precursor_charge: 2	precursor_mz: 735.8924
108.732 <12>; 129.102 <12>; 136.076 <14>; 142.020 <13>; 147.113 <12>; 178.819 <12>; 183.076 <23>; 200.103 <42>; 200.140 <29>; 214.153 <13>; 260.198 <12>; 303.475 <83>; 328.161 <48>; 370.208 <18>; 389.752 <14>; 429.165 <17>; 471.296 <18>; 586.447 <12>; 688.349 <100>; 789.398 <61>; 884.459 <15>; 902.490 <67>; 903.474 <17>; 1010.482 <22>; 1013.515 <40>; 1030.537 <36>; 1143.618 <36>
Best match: AQQLQLTPESDLK (0.99)
Modifications: none
Molecular formula: C63H107N17O23
Calculated mass: 1469.7726 Da
Precursor mass error: -1.6 ppm
Intensity explained: 64%
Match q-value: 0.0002
Matched peaks:
* 688.349 = y6+
* 902.490 = y8+
* 789.398 = y7+
* 328.161 = b3+
* 200.103 = b2+
* 1013.515 = y9-NH3+
* 1030.537 = y9+
* 1143.618 = y10+
* 183.076 = b2-NH3+
* 370.208 = internal QQL
* 129.102 = y1-H2O+
* 260.198 = y2+
* 147.113 = y1+

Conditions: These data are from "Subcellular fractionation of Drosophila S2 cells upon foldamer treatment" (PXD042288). The sample originates from Drosophila melanogaster. Protease for the digest: trypsin. Acquisition: HCD on Q Exactive HF.